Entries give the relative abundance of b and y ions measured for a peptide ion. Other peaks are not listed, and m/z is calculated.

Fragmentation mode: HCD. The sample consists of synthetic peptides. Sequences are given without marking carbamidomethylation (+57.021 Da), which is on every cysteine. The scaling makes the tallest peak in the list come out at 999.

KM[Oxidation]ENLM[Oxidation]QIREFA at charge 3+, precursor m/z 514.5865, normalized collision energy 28
```text
- 237.1234[150] "y2"
- 316.6573[110] "b5²⁺"
- 390.1750[270] "b6²⁺"
- 454.2043[40] "b7²⁺"
- 455.7262[100] "y7²⁺"
- 519.2231[420] "b4"
- 522.2671[549] "y4"
- 588.7968[100] "b9²⁺"
- 632.3073[879] "b5"
- 635.3511[400] "y5"
- 653.3181[579] "b10²⁺"
- 726.8524[260] "b11²⁺"
- 763.4097[999] "y6"
- 779.3427[130] "b6"
- 907.4012[60] "b7"
- 910.4451[150] "y7"
```

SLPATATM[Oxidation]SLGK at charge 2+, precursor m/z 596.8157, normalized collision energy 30
```text
- 147.1128[20] "y1"
- 201.1234[60] "b2"
- 204.1343[40] "y2"
- 298.1761[10] "b3"
- 404.2504[20] "y4"
- 496.7577[999] "y10²⁺"
- 551.2858[20] "y5"
- 652.3334[60] "y6"
- 723.3705[80] "y7"
- 824.4182[200] "y8"
- 895.4553[90] "y9"
- 992.5081[130] "y10"
```

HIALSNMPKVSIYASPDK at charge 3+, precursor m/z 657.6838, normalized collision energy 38
```text
- 147.1128[300] "y1"
- 251.1503[659] "b2"
- 262.1397[320] "y2"
- 322.1874[220] "b3"
- 359.1925[999] "y3"
- 435.2714[190] "b4"
- 446.2245[370] "y4"
- 517.2617[230] "y5"
- 522.3035[80] "b5"
- 546.3051[20] "b10²⁺"
- 554.3058[20] "y10²⁺"
- 602.8323[60] "y11²⁺"
- 636.3464[350] "b6"
- 646.3632[20] "b12²⁺"
- 680.3250[270] "y6"
- 767.3868[320] "b7"
- 768.8900[20] "y14²⁺"
- 793.4091[80] "y7"
- 864.4396[20] "b8"
- 880.4411[280] "y8"
- 979.5095[220] "y9"
- 1107.6045[80] "y10"
- 1204.6572[260] "y11"
```

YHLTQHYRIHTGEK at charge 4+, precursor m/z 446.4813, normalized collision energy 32
```text
- 147.1128[290] "y1"
- 217.6159[10] "y4²⁺"
- 276.1554[40] "y2"
- 301.1295[999] "b2"
- 333.1768[180] "y3"
- 380.8685[140] "y9³⁺"
- 390.6930[20] "b6²⁺"
- 414.2136[200] "b3"
- 420.7379[80] "y7²⁺"
- 434.2245[310] "y4"
- 450.5669[10] "b10³⁺"
- 457.2372[170] "y11³⁺"
- 484.2495[40] "b11³⁺"
- 494.9319[240] "y12³⁺"
- 502.2696[450] "y8²⁺"
- 503.2566[60] "b12³⁺"
- 515.2612[40] "b4"
- 540.6182[440] "y13³⁺"
- 546.2708[40] "b13³⁺"
- 550.2752[90] "b8²⁺"
- 570.7991[500] "y9²⁺"
- 606.8173[10] "b9²⁺"
- 634.8284[150] "y10²⁺"
- 643.3198[50] "b5"
- 684.3675[50] "y6"
- 685.3522[450] "y11²⁺"
- 741.8942[140] "y12²⁺"
- 840.4686[20] "y7"
- 1003.5320[60] "y8"
- 1140.5908[30] "y9"
```

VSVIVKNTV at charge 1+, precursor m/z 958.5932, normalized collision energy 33
```text
- 187.1077[146] "b2"
- 286.1761[799] "b3"
- 399.2602[999] "b4"
- 461.2718[586] "y4"
- 498.3286[133] "b5"
- 560.3402[226] "y5"
- 740.4665[173] "b7"
- 841.5142[93] "b8"
```

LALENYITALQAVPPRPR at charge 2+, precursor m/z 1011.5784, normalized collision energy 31
```text
- 175.1190[371] "y1"
- 185.1284[196] "b2"
- 272.1717[237] "y2"
- 427.2551[134] "b4"
- 622.3784[999] "y5"
- 704.3614[258] "b6"
- 721.4468[93] "y6"
- 741.4330[196] "y13²⁺"
- 792.4839[155] "y7"
- 798.4545[505] "y14²⁺"
- 918.4931[103] "b8"
- 919.5178[227] "y16²⁺"
- 920.5425[216] "y8"
- 1033.6265[134] "y9"
- 1104.6637[113] "y10"
- 1205.7113[268] "y11"
```

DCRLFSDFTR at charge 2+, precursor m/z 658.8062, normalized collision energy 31
```text
- 175.1190[70] "y1"
- 276.0649[20] "b2"
- 423.2350[190] "y3"
- 432.1660[20] "b3"
- 521.2775[20] "y8²⁺"
- 538.2620[10] "y4"
- 601.2928[999] "y9²⁺"
- 625.2940[40] "y5"
- 692.3185[10] "b5"
- 772.3624[70] "y6"
- 779.3505[70] "b6"
- 885.4465[70] "y7"
- 894.3774[140] "b7"
- 1041.4458[20] "b8"
- 1142.4935[20] "b9"
```

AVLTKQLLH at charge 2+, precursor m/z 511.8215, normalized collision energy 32
```text
- 156.0768[999] "y1"
- 171.1128[430] "b2"
- 269.1608[140] "y2"
- 284.1969[90] "b3"
- 319.7029[50] "y5²⁺"
- 370.2267[160] "y6²⁺"
- 382.2449[100] "y3"
- 385.2445[60] "b4"
- 426.7687[380] "y7²⁺"
- 476.3029[110] "y8²⁺"
- 510.3035[130] "y4"
- 513.3395[20] "b5"
- 638.3984[260] "y5"
- 641.3981[80] "b6"
- 739.4461[460] "y6"
- 754.4822[110] "b7"
- 852.5302[430] "y7"
- 867.5662[70] "b8"
```

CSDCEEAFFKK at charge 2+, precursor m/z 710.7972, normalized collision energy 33
```text
- 147.1128[809] "y1"
- 248.0699[649] "b2"
- 275.2078[879] "y2"
- 363.0969[939] "b3"
- 422.2762[799] "y3"
- 523.1276[110] "b4"
- 529.7524[230] "y8²⁺"
- 569.3446[579] "y4"
- 587.2659[220] "y9²⁺"
- 630.7819[240] "y10²⁺"
- 640.3817[649] "y5"
- 769.4243[509] "y6"
- 781.2127[100] "b6"
- 852.2498[150] "b7"
- 898.4669[410] "y7"
- 999.3182[100] "b8"
- 1058.4976[699] "y8"
- 1173.5245[999] "y9"
- 1260.5565[519] "y10"
```

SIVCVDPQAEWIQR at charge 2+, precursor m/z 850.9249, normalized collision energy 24
```text
- 175.1190[60] "y1"
- 201.1234[300] "b2"
- 300.1918[180] "b3"
- 303.1775[140] "y2"
- 416.2616[120] "y3"
- 460.2224[220] "b4"
- 514.2696[90] "y8²⁺"
- 559.2908[120] "b5"
- 571.7831[30] "y9²⁺"
- 602.3409[170] "y4"
- 674.3178[170] "b6"
- 701.3326[220] "y11²⁺"
- 731.3835[110] "y5"
- 750.8668[310] "y12²⁺"
- 802.4206[90] "y6"
- 899.4291[20] "b8"
- 930.4792[30] "y7"
- 970.4662[30] "b9"
- 1027.5320[999] "y8"
- 1099.5088[40] "b10"
- 1142.5588[789] "y9"
- 1241.6273[310] "y10"
- 1285.5881[20] "b11"
- 1398.6722[20] "b12"
- 1401.6580[260] "y11"
- 1500.7263[60] "y12"
```